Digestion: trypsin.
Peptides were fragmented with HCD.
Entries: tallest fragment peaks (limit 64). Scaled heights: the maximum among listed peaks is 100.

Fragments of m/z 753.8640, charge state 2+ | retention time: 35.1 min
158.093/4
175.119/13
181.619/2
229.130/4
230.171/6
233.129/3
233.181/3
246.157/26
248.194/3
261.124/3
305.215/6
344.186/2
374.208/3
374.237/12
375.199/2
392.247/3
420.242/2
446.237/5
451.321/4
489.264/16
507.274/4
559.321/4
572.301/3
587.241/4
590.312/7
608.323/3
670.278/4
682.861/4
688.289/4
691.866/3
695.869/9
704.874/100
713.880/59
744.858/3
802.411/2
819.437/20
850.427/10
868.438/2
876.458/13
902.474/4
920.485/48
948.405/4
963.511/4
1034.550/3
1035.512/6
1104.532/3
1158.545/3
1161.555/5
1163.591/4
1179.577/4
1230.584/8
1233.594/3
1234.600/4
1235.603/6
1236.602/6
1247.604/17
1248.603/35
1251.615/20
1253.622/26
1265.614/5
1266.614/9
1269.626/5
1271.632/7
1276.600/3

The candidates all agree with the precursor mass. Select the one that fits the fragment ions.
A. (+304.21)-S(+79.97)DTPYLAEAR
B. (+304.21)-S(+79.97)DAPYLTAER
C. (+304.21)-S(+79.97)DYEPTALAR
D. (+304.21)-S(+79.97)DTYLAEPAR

The peptide is (+304.21)-S(+79.97)DTPYLAEAR (A). Counting the matched b and y ions gives 11 for A, 5 for B, 5 for C and 7 for D.

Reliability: 0.99
Annotated peaks:
704.87 p-H3PO4++
920.49 y8
246.16 y2
819.44 y7
489.26 b2-H3PO4
175.12 y1
850.43 b5-H3PO4
590.31 b3-H3PO4
1035.51 y9
305.22 intact tag
446.24 y4
229.13 y2-NH3
1163.59 b8-H3PO4
158.09 y1-NH3
688.29 b3
902.47 y8-H2O
948.41 b5
587.24 b2
963.51 b6-H3PO4
670.28 b3-H2O
559.32 y5
1034.55 b7-H3PO4
261.12 int(PY)
374.21 int(PYL)
233.13 int(PY-CO)
744.86 p-H2O++
802.41 y7-NH3
375.20 y3